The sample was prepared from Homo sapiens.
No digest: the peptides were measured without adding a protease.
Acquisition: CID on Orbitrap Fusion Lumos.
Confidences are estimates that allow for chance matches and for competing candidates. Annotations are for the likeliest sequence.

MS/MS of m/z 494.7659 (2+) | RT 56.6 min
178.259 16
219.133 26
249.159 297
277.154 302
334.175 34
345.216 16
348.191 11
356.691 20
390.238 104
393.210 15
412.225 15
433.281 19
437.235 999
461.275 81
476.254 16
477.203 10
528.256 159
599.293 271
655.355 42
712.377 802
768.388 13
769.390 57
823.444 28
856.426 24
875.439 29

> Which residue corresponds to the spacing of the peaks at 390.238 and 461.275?
Observed difference: 71.037. Matching residue: alanine (A). Residue mass: 71.037.

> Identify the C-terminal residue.
F, phenylalanine.

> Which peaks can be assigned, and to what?
334.175 [y3], 528.256 [y5], 599.293 [y6], 712.377 [y7], 356.691 [y7 2+], 875.439 [y8], 277.154 [b2], 390.238 [b3], 461.275 [b4], 655.355 [b6], 823.444 [b8], 412.225 [b8 2+], 249.159 [a2], 433.281 [a4], 348.191 [int YIA]

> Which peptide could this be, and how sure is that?
IYIAGHPAF (near certain, 99%)

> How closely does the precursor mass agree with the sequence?
The calculated value is m/z 494.7662, and the resulting error is -0.6 ppm.

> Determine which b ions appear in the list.
b2, b3, b4, b6 and b8.